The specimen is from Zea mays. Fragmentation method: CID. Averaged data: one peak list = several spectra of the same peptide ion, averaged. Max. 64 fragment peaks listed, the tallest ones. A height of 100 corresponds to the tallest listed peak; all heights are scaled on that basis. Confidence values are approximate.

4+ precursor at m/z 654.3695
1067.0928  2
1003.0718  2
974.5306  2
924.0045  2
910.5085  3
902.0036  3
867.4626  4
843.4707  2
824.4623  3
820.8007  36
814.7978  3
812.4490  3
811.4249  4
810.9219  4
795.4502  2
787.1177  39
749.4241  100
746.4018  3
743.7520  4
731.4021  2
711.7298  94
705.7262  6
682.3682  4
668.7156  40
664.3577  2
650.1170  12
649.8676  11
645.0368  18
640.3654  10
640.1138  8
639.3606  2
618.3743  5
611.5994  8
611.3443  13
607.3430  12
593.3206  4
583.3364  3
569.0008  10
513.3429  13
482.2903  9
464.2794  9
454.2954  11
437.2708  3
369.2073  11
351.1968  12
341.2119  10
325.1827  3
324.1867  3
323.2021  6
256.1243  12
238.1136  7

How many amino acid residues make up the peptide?
The peptide has 23 residues.

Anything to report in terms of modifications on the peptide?
Yes. To report: acetylation on K15.

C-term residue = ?
R (arginine).

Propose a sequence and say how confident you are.
GPTLLEALDLINEPK[+42.0106]RPSDKPLR
Probability correct: 98%

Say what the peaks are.
b3-H2O 238.11 | b3 256.12 | b4-H2O 351.20 | b4 369.21 | b5-H2O 464.28 | b5 482.29 | y4 513.34 | y14+++ 569.00 | b6-H2O 593.32 | y15+++ 607.34 | b6 611.34 | y10++ 618.37 | y22++++ 640.11 | y22++++ isotope 640.37 | y16+++ 645.04 | p-H2O++++ 649.87 | p-NH3++++ 650.12 | b7-H2O 664.36 | y17+++ 668.72 | b7 682.37 | y18+++ 711.73 | y12-NH3++ 731.40 | y19+++ 749.42 | y20+++ 787.12 | b8 795.45 | y7 812.45 | y21+++ 820.80 | b16++ 902.00 | b9 910.51 | y18++ 1067.09